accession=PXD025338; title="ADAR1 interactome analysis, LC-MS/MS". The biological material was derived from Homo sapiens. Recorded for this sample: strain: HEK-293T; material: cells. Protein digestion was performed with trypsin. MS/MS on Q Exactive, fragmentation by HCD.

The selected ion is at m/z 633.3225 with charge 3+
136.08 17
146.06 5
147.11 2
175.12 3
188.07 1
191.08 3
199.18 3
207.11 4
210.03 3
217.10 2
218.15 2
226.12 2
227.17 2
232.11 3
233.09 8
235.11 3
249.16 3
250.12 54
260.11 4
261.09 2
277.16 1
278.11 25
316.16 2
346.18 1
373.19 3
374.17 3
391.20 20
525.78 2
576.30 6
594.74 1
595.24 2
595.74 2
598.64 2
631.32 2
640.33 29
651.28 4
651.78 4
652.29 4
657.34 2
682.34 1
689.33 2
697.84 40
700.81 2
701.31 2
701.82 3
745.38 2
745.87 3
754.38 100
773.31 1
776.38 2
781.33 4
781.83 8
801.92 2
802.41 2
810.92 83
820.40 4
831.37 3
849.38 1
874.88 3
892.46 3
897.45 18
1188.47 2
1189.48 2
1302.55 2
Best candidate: NYILDQTNVYGSAQRR (very strong)
Mods: none | Elemental formula: C81H128N26O27 | Calculated monoisotopic mass: 1896.9442 Da | Precursor error: +0.8 ppm | Explained intensity: 78% | Bond coverage: 8 of 15 | Protein match: Heterogeneous nuclear ribonucleoprotein U-like protein 1 (HNRNPUL1, Q9BUJ2) | Protein positions: 501-516 | Taxon: Homo sapiens
Fragment assignments: 175.12: y1+; 525.78: y9++; 576.30: y10++; 640.33: y11++; 697.84: y12++; 754.38: y13++; 810.92: y14++; 892.46: y15++; 278.11: b2+; 391.20: b3+; 657.34: y6-NH3+; 820.40: y7-NH3+; 631.32: y11-H2O++; 689.33: y12-NH3++; 745.38: y13-H2O++; 745.87: y13-NH3++; 801.92: y14-H2O++; 802.41: y14-NH3++; 260.11: b2-H2O+; 261.09: b2-NH3+; 373.19: b3-H2O+; 374.17: b3-NH3+; 250.12: a2+; 199.18: IL-CO internal; 227.17: IL internal; 136.08: imm(Y)